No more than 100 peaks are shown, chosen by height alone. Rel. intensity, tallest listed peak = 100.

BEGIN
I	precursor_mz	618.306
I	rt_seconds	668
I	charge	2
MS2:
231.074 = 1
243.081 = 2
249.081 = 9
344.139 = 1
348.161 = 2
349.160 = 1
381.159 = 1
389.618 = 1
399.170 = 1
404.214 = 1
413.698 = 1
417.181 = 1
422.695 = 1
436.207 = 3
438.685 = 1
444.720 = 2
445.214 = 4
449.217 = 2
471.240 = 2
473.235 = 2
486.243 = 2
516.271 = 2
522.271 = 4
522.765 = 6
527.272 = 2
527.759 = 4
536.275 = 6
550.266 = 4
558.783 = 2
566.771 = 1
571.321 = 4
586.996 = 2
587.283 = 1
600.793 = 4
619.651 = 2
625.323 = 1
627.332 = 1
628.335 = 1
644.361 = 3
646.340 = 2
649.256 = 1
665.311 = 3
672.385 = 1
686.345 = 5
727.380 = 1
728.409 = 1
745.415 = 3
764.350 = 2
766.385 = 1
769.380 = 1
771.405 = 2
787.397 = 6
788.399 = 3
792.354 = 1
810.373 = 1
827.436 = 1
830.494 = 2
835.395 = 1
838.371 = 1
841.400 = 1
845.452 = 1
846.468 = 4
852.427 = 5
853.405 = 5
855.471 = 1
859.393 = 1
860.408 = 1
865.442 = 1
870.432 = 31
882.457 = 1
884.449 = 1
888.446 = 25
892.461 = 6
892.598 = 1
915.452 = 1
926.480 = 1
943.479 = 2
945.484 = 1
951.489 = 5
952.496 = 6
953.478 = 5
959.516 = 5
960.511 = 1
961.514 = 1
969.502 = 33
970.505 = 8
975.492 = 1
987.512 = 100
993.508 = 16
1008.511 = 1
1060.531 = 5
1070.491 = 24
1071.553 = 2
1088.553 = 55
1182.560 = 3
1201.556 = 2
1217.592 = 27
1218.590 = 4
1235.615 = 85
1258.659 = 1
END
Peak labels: y4 at 449.217, y5 +T at 550.266, y6 +D at 665.311, y8 +KV at 892.461, y9 +T at 993.508, b5 at 571.321, b6 +D at 686.345, b7 +T at 787.397, b8 +T at 888.446, b8^2 at 444.720, b9 +V at 987.512, b10 +T at 1088.553, y9-H2O at 975.492, b7-H2O at 769.380, b8-H2O at 870.432, b8-NH3^2 at 436.207, b9-H2O at 969.502, b10-NH3 at 1071.553, b10-NH3^2 at 536.275, a9 at 959.516, precursor at 1235.615, b7 isotope at 788.399, a9 isotope at 960.511, a9 2nd isotope at 961.514, b9-H2O isotope at 970.505
Rank 1: NQTKVDTTVTE (0.99)
Chemical formula: C50H86N14O22
Theoretical neutral mass: 1234.6041 Da
Intensity explained: 68%
Cleavages seen: 8 of 10
Order taken from the database: N1-Q2, K4-V5

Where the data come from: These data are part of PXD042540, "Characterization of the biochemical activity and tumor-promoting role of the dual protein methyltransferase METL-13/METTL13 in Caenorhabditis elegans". The sample was taken from Caenorhabditis elegans. Proteolysis was carried out with Glu-C.